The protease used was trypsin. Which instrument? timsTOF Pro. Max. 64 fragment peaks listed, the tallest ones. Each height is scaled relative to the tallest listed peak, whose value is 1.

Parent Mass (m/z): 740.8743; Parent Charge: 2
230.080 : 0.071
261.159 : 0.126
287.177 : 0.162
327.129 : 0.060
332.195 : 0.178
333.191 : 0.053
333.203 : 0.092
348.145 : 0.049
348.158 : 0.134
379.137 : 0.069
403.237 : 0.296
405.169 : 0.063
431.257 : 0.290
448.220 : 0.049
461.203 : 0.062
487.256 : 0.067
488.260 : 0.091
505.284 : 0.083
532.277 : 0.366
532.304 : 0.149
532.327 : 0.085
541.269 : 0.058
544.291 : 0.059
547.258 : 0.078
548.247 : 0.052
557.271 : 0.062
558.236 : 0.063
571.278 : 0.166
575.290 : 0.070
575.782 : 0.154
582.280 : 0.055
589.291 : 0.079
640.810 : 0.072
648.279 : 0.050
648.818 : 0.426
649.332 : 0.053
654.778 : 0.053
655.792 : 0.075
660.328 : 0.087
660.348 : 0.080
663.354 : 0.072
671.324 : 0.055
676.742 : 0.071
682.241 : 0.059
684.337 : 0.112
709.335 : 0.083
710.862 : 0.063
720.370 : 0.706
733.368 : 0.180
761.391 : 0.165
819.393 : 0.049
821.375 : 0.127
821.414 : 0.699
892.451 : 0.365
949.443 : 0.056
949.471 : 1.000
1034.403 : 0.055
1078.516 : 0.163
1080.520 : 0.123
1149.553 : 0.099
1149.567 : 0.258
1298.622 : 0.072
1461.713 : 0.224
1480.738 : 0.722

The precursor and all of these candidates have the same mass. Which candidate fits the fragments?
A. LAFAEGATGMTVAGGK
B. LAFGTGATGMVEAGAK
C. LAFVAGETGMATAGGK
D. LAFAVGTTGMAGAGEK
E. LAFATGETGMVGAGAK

Answer: A
Matched b and y ions: 21 for A, 5 for B, 8 for C, 10 for D and 7 for E.

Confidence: very strong, 99%
Assigned peaks: {"y3": 261.16, "b3": 332.20, "FAE internal": 348.16, "b4": 403.24, "y5": 431.26, "b5": 532.28, "y6": 532.30, "b6-H2O": 571.28, "y13^2": 575.29, "b6": 589.29, "y14^2": 648.82, "b7": 660.33, "y7": 663.35, "y15^2": 684.34, "y8": 720.37, "b8": 761.39, "y9": 821.41, "y10": 892.45, "b10": 949.44, "y11": 949.47, "y12": 1078.52, "y13": 1149.55, "b12": 1149.57, "p": 1480.74}